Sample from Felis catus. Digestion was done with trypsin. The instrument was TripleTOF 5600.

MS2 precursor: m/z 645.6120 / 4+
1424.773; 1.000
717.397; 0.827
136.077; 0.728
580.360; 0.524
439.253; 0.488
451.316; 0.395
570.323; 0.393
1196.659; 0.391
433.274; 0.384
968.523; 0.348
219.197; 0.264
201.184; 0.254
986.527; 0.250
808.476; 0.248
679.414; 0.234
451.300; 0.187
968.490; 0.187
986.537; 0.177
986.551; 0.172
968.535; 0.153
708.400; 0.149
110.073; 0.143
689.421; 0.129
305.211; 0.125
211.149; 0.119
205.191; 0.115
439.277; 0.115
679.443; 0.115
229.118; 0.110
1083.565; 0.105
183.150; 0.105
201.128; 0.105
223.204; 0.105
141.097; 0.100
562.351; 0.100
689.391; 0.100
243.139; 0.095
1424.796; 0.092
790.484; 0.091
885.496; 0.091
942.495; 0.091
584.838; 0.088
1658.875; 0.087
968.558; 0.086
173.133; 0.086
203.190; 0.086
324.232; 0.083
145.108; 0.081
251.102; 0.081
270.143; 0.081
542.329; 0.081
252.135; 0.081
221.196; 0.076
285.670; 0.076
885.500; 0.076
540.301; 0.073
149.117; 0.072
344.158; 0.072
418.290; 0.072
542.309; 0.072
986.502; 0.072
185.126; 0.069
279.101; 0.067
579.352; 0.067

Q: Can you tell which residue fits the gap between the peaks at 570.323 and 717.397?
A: The difference is 147.074, which corresponds to phenylalanine (F), residue mass 147.068.

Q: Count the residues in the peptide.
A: Residues: 17.

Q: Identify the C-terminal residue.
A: The residue is lysine (K).

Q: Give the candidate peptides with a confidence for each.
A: (itraq8)-QHFPATPLLDYALEVEK(itraq8)
Estimated confidence: confident, 99%
Alternatives: none

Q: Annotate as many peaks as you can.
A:
| m/z | ion |
|---|---|
| 110.073 | imm. H |
| 136.077 | imm. Y |
| 229.118 | internal LD |
| 252.135 | internal PAT-H2O |
| 270.143 | internal PAT |
| 285.670 | b2++ |
| 305.211 | whole tag |
| 433.274 | b1+ |
| 439.253 | internal PLLD |
| 451.316 | y1+ |
| 542.329 | a2+ |
| 562.351 | y2-H2O+ |
| 570.323 | b2+ |
| 580.360 | y2+ |
| 689.391 | a3+ |
| 717.397 | b3+ |
| 808.476 | y4+ |
| 885.496 | b5+ |
| 942.495 | b14-NH3++ |
| 968.523 | b6-H2O+ |
| 986.537 | b6+ |
| 1196.659 | b8+ |
| 1424.773 | b10+ |
| 1658.875 | b12+ |

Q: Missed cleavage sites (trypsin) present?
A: None were missed.

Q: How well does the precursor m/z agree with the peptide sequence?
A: Theory gives m/z 645.6137; the error is then -2.6 ppm.